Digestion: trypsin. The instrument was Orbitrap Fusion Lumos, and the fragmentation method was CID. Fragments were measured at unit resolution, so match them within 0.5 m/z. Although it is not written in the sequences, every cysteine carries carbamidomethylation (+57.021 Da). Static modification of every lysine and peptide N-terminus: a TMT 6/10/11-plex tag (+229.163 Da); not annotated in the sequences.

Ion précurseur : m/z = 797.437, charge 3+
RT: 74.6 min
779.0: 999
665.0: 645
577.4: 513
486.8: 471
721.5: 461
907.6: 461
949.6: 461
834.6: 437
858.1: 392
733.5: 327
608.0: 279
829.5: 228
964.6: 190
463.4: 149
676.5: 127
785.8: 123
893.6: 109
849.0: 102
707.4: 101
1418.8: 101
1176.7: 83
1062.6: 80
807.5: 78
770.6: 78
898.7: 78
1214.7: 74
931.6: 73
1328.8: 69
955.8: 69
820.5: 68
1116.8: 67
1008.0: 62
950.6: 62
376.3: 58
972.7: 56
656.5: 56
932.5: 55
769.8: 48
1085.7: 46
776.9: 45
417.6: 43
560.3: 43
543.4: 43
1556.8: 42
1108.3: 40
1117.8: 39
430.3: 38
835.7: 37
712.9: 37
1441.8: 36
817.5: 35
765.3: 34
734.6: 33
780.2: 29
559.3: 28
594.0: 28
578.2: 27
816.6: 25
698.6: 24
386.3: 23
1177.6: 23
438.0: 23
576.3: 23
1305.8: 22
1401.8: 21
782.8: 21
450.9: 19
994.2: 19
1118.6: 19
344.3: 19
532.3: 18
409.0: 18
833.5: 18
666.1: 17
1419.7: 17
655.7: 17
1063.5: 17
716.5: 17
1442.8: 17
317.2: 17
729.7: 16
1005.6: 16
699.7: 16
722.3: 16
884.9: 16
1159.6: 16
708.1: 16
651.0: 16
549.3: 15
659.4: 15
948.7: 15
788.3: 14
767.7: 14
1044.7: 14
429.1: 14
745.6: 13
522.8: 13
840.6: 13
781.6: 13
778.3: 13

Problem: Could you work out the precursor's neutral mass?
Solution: (m/z − 1.00728) × 3 = 2389.289 Da.

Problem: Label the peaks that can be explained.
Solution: 376.3 y1 +K, 463.4 y2 +S, 577.4 y3 +N, 676.5 y4 +V, 733.5 y5 +G, 834.6 y6 +T, 949.6 y7 +D, 1062.6 y8 +I, 1176.7 y9 +N, 1305.8 y10 +E, 1418.8 y11 +L, 386.3 b1 +R, 770.6 b5, 972.7 b7 +SD, 486.8 b7++, 1085.7 b8 +L, 543.4 b8++, 1214.7 b9 +E, 608.0 b9++, 1328.8 b10 +N, 665.0 b10++, 1441.8 b11 +I, 721.5 b11++, 1556.8 b12 +D, 779.0 b12++, 829.5 b13++ +T, 858.1 b14++ +G, 907.6 b15++ +V, 964.6 b16++ +N, 1008.0 b17++ +S, 559.3 y3-H2O, 560.3 y3-NH3, 816.6 y6-H2O, 931.6 y7-H2O, 1401.8 y11-NH3, 820.5 b13-H2O++, 849.0 b14-H2O++, 578.2 y3 isotope, 734.6 y5 isotope, 835.7 y6 isotope, 950.6 y7 isotope, 1063.5 y8 isotope, 1177.6 y9 isotope, 1419.7 y11 isotope, 1442.8 b11 isotope

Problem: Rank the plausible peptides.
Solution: RPTVSSDLENIDTGVNSK, confident, 99%